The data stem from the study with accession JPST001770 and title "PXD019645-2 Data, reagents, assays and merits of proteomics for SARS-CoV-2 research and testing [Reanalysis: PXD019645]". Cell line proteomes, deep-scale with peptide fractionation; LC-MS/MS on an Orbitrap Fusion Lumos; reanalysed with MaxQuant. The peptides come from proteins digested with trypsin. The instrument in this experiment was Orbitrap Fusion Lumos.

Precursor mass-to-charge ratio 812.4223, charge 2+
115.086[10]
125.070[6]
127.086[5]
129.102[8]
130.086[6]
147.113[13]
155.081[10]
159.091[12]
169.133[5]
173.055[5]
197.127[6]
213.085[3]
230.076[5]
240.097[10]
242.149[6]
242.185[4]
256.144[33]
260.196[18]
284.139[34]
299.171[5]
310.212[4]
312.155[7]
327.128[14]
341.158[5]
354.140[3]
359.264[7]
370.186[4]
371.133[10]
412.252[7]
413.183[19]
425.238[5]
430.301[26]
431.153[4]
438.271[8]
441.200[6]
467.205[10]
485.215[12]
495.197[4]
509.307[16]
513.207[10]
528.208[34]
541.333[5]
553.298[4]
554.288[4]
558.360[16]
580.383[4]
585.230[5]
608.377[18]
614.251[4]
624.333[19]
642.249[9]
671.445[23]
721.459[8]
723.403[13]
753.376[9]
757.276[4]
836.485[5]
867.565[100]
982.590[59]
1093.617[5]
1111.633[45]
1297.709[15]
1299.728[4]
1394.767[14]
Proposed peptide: DGGPWEDPVLQAVLK
Reliability: 99%
Formula: C74H114N18O23 | Theoretical neutral mass: 1622.8304 Da | Mass error: -0.2 ppm | Bonds covered: 12 of 14 | Stretches of unproven order: D1-G2, P8-V9
Ions assigned: {"127.086": "GP-CO internal", "129.102": "y_1-H2O", "130.086": "y_1-NH3", "147.113": "y_1", "155.081": "GP internal", "159.091": "Imm-W", "169.133": "PV-CO internal", "173.055": "b_2", "197.127": "PV internal", "213.085": "DP internal", "230.076": "b_3", "242.149": "LQ internal", "242.185": "y_2-H2O", "256.144": "PW-CO internal", "260.196": "y_2", "284.139": "PW internal", "299.171": "QAV internal", "310.212": "PVL internal", "312.155": "DPV internal", "327.128": "b_4", "341.158": "GPW internal", "359.264": "y_3", "412.252": "VLQA internal", "413.183": "PWE internal", "425.238": "DPVL internal", "430.301": "y_4", "431.153": "WED internal", "438.271": "PVLQ internal", "441.200": "EDPV internal", "485.215": "a_5", "495.197": "b_5-H2O", "509.307": "PVLQA internal", "513.207": "b_5", "528.208": "PWED internal", "541.333": "y_5-NH3", "558.360": "y_5", "608.377": "PVLQAV internal", "614.251": "a_6", "642.249": "b_6", "671.445": "y_6", "757.276": "b_7", "867.565": "y_8", "982.590": "y_9", "1093.617": "y_10-H2O", "1111.633": "y_10", "1297.709": "y_11", "1394.767": "y_12"}